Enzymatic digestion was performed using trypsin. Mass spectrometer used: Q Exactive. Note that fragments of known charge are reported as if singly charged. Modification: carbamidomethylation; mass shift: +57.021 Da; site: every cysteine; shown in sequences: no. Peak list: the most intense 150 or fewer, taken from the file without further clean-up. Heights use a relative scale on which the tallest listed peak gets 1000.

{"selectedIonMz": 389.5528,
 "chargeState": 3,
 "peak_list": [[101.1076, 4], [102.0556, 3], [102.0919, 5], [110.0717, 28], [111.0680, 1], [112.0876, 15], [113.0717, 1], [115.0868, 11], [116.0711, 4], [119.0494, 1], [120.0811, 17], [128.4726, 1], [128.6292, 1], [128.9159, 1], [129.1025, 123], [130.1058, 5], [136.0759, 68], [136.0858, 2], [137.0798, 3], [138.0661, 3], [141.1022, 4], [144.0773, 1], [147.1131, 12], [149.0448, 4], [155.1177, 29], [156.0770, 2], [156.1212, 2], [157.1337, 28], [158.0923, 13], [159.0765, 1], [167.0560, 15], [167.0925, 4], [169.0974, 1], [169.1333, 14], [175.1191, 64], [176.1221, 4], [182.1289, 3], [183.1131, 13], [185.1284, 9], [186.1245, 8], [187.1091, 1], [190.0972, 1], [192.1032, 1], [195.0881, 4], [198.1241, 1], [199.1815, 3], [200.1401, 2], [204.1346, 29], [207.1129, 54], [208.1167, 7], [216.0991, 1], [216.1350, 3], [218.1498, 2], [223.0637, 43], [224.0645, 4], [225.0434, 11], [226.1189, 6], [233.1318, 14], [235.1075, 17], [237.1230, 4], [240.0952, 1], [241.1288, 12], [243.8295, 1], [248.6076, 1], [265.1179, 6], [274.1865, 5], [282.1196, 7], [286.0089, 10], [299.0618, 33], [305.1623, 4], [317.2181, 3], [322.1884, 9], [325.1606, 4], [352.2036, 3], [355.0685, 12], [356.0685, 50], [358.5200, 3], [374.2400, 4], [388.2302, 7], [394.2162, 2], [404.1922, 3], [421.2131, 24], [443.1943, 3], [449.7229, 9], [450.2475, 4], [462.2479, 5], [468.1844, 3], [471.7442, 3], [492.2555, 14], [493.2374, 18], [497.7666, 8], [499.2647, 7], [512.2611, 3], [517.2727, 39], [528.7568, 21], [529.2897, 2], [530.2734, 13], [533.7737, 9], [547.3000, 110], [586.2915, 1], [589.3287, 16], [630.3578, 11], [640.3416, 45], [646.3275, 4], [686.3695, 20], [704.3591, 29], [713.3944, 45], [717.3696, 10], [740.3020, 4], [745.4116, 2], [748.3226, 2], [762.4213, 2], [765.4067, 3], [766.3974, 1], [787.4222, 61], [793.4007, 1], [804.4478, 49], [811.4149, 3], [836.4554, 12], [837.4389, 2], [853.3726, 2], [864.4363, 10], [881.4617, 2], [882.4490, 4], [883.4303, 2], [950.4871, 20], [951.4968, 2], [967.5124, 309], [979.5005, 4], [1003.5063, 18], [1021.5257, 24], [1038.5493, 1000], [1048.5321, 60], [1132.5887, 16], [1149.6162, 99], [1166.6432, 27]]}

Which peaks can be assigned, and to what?
175.1191 -> y1 | 322.1884 -> y2 | 450.2475 -> y3 | 547.3000 -> y4 | 352.2036 -> y5++ | 804.4478 -> y6 | 967.5124 -> y7 | 1038.5493 -> y8 | 200.1401 -> b2 | 158.0923 -> y1-NH3 | 305.1623 -> y2-NH3 | 529.2897 -> y4-H2O | 530.2734 -> y4-NH3 | 686.3695 -> y5-NH3 | 787.4222 -> y6-NH3 | 394.2162 -> y6-NH3++ | 950.4871 -> y7-NH3 | 1021.5257 -> y8-NH3 | 182.1289 -> b2-H2O | 183.1131 -> b2-NH3 | 101.1076 -> a1 | 1166.6432 -> parent | 198.1241 -> PQ-CO internal | 207.1129 -> AY-CO internal | 226.1189 -> PQ internal | 235.1075 -> AY internal | 237.1230 -> YT-CO internal | 265.1179 -> YT internal | 492.2555 -> AYTR internal | 112.0876 -> R-NH3 immonium | 120.0811 -> F immonium | 136.0759 -> Y immonium | 137.0798 -> Y immonium 13C | 176.1221 -> y1 13C | 208.1167 -> AY-CO internal 13C | 951.4968 -> y7-NH3 13C

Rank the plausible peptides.
  KAYTRPQFR [99%]

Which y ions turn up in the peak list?
y1, y2, y3, y4, y5, y6, y7 and y8.

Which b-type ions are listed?
b2.